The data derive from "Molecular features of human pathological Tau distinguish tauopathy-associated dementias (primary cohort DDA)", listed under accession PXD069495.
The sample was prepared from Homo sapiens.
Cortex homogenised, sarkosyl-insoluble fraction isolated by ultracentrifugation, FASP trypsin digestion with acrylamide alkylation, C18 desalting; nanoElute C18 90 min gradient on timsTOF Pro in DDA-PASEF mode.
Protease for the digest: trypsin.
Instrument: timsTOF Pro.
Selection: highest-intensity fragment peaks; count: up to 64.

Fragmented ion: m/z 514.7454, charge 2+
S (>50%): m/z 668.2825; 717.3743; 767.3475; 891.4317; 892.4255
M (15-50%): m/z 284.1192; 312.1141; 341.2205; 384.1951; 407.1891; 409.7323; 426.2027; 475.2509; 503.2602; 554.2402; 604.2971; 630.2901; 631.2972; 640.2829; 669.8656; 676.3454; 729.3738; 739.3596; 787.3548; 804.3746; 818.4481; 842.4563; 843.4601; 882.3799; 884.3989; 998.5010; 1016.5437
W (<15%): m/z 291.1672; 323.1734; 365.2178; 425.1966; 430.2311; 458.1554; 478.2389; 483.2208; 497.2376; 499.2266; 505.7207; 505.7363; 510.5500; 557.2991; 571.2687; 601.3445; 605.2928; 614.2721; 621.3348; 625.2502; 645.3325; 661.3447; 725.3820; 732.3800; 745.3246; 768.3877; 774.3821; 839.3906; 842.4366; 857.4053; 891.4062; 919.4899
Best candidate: HC[Propionamide]LENVDK
Estimated confidence: very strong
Explained intensity: 41%
Bonds covered: 7 of 7
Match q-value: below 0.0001
Neutral mass: 1027.476 Da
Peak assignments:
284.1192  a2
312.1141  b2
407.1891  b3-H2O
425.1966  b3
475.2509  y4
505.7363  precursor-H2O 2+
554.2402  b4
604.2971  y5
668.2825  b5
717.3743  y6
739.3596  a6
767.3475  b6
882.3799  b7
891.4317  y7